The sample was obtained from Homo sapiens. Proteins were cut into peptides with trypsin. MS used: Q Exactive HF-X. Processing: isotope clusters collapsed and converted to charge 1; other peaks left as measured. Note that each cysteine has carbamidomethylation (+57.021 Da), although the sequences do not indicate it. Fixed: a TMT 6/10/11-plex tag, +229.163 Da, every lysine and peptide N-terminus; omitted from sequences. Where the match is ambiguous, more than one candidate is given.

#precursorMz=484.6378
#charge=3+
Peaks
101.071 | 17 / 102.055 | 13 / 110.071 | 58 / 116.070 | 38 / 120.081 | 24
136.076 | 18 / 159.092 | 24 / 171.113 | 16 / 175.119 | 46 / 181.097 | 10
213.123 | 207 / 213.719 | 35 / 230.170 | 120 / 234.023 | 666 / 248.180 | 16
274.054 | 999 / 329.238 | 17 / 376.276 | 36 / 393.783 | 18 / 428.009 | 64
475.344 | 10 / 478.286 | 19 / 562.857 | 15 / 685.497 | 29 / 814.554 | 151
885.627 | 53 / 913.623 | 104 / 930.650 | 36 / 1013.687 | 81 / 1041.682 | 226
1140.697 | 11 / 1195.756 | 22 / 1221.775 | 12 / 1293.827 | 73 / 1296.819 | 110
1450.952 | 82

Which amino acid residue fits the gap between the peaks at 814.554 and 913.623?
They sit 99.069 apart, and that matches valine (V) (residue mass 99.068).

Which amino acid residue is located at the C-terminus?
Proline, P.

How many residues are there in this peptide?
9 residues.

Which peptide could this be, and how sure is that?
KVQVQPTPP
Reliability: 98%

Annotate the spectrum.
y1 116.070; y2 213.123; b3 814.554; b4 913.623; b5 1041.682; b7-H2O 1221.775; a4 885.627; a5 1013.687; Imm-Q 101.071; tag ion 230.170

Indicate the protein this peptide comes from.
Small integral membrane protein 5 (SMIM5, Q71RC9), residues 69 to 77.

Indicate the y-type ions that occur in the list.
y1 and y2.

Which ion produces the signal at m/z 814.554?
Assignment for m/z 814.554: b3, i.e. the first 3 residues (KVQ), charge 1+.

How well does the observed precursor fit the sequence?
The calculated value is m/z 484.6377, and the resulting error is +0.2 ppm.